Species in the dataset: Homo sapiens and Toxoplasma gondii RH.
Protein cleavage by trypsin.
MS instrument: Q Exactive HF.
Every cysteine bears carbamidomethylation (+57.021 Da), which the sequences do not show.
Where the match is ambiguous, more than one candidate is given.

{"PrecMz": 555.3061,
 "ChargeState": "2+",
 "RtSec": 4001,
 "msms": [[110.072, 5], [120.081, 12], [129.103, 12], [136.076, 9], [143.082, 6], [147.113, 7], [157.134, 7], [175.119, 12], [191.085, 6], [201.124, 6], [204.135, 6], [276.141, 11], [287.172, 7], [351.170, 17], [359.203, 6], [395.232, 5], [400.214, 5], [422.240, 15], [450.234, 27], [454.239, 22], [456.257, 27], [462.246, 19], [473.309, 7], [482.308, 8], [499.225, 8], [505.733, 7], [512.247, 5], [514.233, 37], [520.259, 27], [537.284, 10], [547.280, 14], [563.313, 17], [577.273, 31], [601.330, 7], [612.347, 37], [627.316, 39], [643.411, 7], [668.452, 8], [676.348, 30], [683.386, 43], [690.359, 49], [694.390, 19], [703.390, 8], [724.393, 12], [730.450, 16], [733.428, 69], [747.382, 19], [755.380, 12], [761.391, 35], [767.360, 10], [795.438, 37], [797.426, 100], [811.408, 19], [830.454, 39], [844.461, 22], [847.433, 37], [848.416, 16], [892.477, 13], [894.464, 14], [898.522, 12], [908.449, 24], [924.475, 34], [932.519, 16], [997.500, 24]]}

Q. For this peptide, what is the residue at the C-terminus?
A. It is lysine (K).

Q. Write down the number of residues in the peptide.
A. The peptide is 10 residues long.

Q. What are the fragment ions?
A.
129.103: y(1)-H2O+
136.076: imm Y
147.113: y(1)+
157.134: a(2)+
204.135: y(2)+
287.172: y(3)-CH4SO+
351.170: y(3)+
450.234: y(4)-CH4SO+
514.233: y(4)+
627.316: y(5)+
733.428: y(7)-CH4SO+
797.426: y(7)+
908.449: y(8)-NH3+
932.519: y(9)-CH4SO+

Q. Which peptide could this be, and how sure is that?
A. LAQGLLYM(+15.99)GK
Match confidence: 99%
Further peaks fit a co-eluting peptide: GSDSALDWTR/2 at m/z 554.26, with y(1)+ 175.119, y(3)+ 462.246, y(4)+ 577.273, y(5)+ 690.359, y(6)+ 761.391